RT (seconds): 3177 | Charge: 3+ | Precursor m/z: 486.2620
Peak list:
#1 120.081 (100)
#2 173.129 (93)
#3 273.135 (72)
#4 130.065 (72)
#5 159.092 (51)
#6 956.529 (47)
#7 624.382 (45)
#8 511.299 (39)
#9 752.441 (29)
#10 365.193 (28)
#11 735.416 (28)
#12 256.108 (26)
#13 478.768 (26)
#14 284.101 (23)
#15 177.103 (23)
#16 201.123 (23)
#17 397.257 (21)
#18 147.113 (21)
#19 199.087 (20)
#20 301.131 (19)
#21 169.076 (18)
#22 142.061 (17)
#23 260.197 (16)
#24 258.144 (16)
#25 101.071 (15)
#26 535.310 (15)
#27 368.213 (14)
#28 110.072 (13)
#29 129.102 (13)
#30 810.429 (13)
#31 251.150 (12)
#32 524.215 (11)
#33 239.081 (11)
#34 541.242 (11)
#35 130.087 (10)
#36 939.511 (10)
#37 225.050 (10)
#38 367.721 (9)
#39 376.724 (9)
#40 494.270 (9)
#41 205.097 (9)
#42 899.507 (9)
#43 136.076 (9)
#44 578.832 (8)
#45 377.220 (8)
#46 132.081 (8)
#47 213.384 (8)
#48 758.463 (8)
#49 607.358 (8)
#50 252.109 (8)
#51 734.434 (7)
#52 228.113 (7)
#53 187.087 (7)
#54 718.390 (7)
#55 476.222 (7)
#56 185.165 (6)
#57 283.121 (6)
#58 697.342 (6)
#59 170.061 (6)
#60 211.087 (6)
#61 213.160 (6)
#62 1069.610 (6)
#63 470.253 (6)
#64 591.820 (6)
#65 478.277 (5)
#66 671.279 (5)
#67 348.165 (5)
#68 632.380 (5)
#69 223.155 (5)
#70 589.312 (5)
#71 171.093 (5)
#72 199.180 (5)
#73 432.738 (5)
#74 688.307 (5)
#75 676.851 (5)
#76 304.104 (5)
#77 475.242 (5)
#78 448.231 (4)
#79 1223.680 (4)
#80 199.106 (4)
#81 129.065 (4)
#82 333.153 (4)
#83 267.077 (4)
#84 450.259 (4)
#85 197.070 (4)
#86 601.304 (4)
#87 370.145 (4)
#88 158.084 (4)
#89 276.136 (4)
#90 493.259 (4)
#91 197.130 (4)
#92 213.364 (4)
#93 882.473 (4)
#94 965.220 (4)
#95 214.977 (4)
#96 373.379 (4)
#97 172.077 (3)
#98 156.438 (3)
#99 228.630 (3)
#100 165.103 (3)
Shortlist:
1. NWSLGFQINHIK (secure, 99%)
Monoisotopic mass: 1455.7623 Da
Share of listed intensity explained: 68%
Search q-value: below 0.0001
Measured neutral mass: 1455.764 Da
Peak assignments:
101.071	immonium Q
110.072	immonium H
120.081	immonium F
129.102	y1-H2O
130.087	y1-NH3
147.113	y1
159.092	immonium W
173.129	internal-SL-CO
177.103	internal-GF-CO
201.123	internal-SL
205.097	internal-GF
223.155	internal-HI-CO
251.150	internal-HI
252.109	internal-NH
258.144	internal-SLG
260.197	y2
273.135	a2
276.136	internal-FQ
283.121	b2-H2O
284.101	b2-NH3
301.131	b2
333.153	internal-GFQ
365.193	internal-INH
368.213	y6-NH3++
370.145	b3-H2O
376.724	y6++
397.257	y3
450.259	y7++
470.253	y8-NH3++
478.277	internal-INHI
478.768	y8++
494.270	y4-NH3
511.299	y4
535.310	y9++
541.242	b5-NH3
578.832	y10++
607.358	y5-NH3
624.382	y5
688.307	b6-NH3
735.416	y6-NH3
752.441	y6
882.473	y7-NH3
899.507	y7
939.511	y8-NH3
956.529	y8
1069.610	y9

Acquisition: The sample is from Maribacter sp. MAR_2009_72. Sample conditions: strain: MAR_2009_72 (DSM 29384); material: cells; medium: HaHa_100V with 0.3 g/L casamino acids; treatment: galactose; dose: 2 g/L; time: harvest at OD600 0.25. Enzyme: trypsin. Fragmentation: HCD; instrument: Q Exactive HF.